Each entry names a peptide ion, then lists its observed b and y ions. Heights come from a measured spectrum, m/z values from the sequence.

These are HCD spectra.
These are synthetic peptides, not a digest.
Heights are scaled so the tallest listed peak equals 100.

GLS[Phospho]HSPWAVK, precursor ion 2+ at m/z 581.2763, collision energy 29
147.1128 : 100 = y1
687.3824 : 59 = y6
600.3504 : 44 = y5
246.1812 : 42 = y2
317.2183 : 28 = y3
824.4413 : 24 = y7
412.7243 : 20 = y7 2+
496.2235 : 19 = y8 2+
916.3713 : 17 = b8
171.1128 : 10 = b2
562.2021 : 10 = b5
845.3342 : 9 = b7
503.2976 : 8 = y4
1015.4397 : 6 = b9

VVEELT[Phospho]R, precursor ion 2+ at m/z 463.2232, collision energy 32
199.1441 : 100 = b2
727.3022 : 52 = y5
175.1190 : 39 = y1
826.3706 : 32 = y6
598.2596 : 12 = y4
328.1867 : 8 = b3
469.2170 : 4 = y3
356.1330 : 2 = y2

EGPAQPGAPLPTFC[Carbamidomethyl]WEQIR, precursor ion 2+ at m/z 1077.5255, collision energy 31
1671.8312 : 100 = y14
1446.7198 : 68 = y11
1236.5830 : 47 = y9
836.4193 : 22 = y14 2+
483.2198 : 15 = b5
355.1612 : 13 = b4
618.7952 : 13 = y9 2+
891.4141 : 13 = y6
708.3311 : 11 = b8
1574.7784 : 8 = y13
175.1190 : 6 = y1
284.1241 : 6 = b3
1038.4825 : 6 = y7
1517.7570 : 6 = y12
416.2616 : 5 = y3
731.3835 : 5 = y5
723.8635 : 4 = y11 2+
545.3042 : 3 = y4
1139.5303 : 3 = y8
1349.6671 : 3 = y10
187.0713 : 2 = b2
288.2030 : 2 = y2
580.2725 : 2 = b6
900.4485 : 2 = y15 2+
918.4680 : 2 = b10
1799.8898 : 2 = y15
759.3821 : 1 = y12 2+
1870.9269 : 1 = y16

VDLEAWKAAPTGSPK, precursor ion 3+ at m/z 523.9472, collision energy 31
735.8830 : 100 = y14 2+
678.3695 : 66 = y13 2+
586.3195 : 61 = y6
728.3937 : 53 = y8
215.1026 : 35 = b2
621.8275 : 32 = y12 2+
244.1656 : 30 = y2
557.3062 : 30 = y11 2+
657.3566 : 28 = y7
856.4887 : 25 = y9
293.6634 : 20 = y6 2+
521.7877 : 15 = y10 2+
147.1128 : 12 = y1
428.7480 : 12 = y9 2+
489.2667 : 9 = y5
1042.5680 : 9 = y10
457.2425 : 8 = b8 2+
388.2191 : 6 = y4
528.2664 : 6 = b5
714.3457 : 6 = b6
1113.6051 : 6 = y11
328.1867 : 5 = b3
331.1976 : 5 = y3
913.4778 : 5 = b8
984.5149 : 4 = b9
329.1819 : 2 = y7 2+
492.7611 : 2 = b9 2+
712.3644 : 2 = b14 2+
842.4407 : 2 = b7

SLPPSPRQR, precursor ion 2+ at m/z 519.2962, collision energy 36
419.2381 : 100 = y7 2+
740.4162 : 14 = y6
837.4689 : 12 = y7
370.7117 : 9 = y6 2+
175.1190 : 8 = y1
201.1234 : 5 = b2
475.7802 : 3 = y8 2+
556.3314 : 2 = y4
643.3634 : 2 = y5
322.1854 : 1 = y5 2+

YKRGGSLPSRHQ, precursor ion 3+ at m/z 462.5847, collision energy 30
624.3212 : 100 = y5
312.6642 : 80 = y5 2+
381.7165 : 29 = b7 2+
762.4257 : 25 = b7
527.2685 : 22 = y4
620.3389 : 16 = b11 2+
147.0764 : 11 = y1
551.8094 : 11 = b10 2+
649.3416 : 11 = b6
611.8418 : 8 = y11 2+
325.1745 : 5 = b6 2+
562.3096 : 5 = b5
284.1353 : 4 = y2
440.2365 : 4 = y3
547.7943 : 3 = y10 2+
369.2063 : 2 = y6 2+
430.2429 : 2 = b8 2+
448.2667 : 2 = b3

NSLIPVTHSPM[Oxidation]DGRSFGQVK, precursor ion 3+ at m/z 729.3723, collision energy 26
879.9332 : 100 = y16 2+
315.1663 : 33 = b3
428.2504 : 12 = b4
936.4753 : 11 = y17 2+
202.0822 : 5 = b2
781.8726 : 5 = y14 2+
439.7458 : 4 = y8 2+
993.0173 : 4 = y18 2+
993.5112 : 4 = y9
731.3488 : 2 = y13 2+
831.4069 : 2 = y15 2+
878.4843 : 2 = y8
662.8193 : 1 = y12 2+
1237.5994 : 1 = y11

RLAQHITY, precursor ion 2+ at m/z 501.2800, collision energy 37
606.3470 : 100 = b5
469.2881 : 95 = b4
303.6772 : 51 = b5 2+
182.0812 : 29 = y1
283.1288 : 17 = y2
410.7430 : 8 = b7 2+
719.4311 : 6 = b6
341.2296 : 5 = b3
360.2192 : 5 = b6 2+
533.2719 : 1 = y4

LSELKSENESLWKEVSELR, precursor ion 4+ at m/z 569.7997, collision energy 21
721.7025 : 100 = y18 3+
692.6918 : 64 = y17 3+
201.1234 : 20 = b2
649.6776 : 16 = y16 3+
623.8431 : 12 = y10 2+
523.7851 : 6 = y8 2+
288.2030 : 4 = y2
504.2776 : 4 = y4
515.7562 : 4 = b9 2+
559.2722 : 4 = b10 2+
580.3271 : 4 = y9 2+
611.9829 : 4 = y15 3+
732.3887 : 4 = y6
603.3461 : 2 = y5
688.3644 : 2 = y11 2+
837.4227 : 2 = b14 2+
853.4232 : 2 = y14 2+

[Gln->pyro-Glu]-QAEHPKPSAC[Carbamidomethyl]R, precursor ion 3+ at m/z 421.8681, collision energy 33
590.2715 : 100 = y5
493.2188 : 42 = y4
449.1779 : 29 = b4
295.6394 : 22 = y5 2+
406.1867 : 16 = y3
815.4193 : 11 = y7
175.1190 : 10 = y1
408.2133 : 9 = y7 2+
335.1496 : 7 = y2
183.0764 : 6 = b2
674.3256 : 6 = b6
359.6869 : 5 = y6 2+
718.3665 : 5 = y6
465.2274 : 4 = b9 2+
476.7427 : 4 = y8 2+
386.1928 : 3 = b7 2+